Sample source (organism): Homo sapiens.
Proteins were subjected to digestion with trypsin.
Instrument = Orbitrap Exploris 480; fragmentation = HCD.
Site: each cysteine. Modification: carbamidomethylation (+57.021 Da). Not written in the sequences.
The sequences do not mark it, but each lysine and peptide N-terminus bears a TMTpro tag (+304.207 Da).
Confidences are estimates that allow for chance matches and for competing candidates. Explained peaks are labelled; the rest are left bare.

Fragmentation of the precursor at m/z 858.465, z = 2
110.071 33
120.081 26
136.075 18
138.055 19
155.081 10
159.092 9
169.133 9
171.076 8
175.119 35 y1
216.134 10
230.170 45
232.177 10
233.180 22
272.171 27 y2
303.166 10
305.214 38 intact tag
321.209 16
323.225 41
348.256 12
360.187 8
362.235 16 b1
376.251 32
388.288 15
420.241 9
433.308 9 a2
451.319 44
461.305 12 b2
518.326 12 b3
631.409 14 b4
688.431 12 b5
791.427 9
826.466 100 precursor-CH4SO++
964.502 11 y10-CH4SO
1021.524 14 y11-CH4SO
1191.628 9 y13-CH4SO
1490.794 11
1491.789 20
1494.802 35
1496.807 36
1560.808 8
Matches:
1. GVGLGPGPMGLM[Oxidation]GPR (prob. 0.50)
2. GVGLGPGPM[Oxidation]GLMGPR (prob. 0.45)
These differ only in where the modification sits.
From protein: Collagen alpha-2(I) chain (COL1A2, P08123); Protein positions: 85-99